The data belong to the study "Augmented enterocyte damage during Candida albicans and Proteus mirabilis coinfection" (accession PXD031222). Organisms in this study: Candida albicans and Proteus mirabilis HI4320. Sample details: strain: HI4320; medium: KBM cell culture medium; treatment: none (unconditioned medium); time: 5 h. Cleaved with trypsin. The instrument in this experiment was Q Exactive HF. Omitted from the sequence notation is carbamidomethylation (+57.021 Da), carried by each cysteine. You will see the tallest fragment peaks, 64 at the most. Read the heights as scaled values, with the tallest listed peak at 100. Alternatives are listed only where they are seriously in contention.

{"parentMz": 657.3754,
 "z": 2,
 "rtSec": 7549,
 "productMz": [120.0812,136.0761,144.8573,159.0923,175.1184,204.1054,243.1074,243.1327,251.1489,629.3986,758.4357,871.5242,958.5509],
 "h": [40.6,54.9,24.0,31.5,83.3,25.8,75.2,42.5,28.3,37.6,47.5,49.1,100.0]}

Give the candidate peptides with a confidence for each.
AGNLSIELVLER
Assignment confidence: 99%

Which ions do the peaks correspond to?
175.12: y(1), 629.40: y(5), 758.44: y(6), 871.52: y(7), 958.55: y(8), 243.11: b(3), 243.13: int(IE)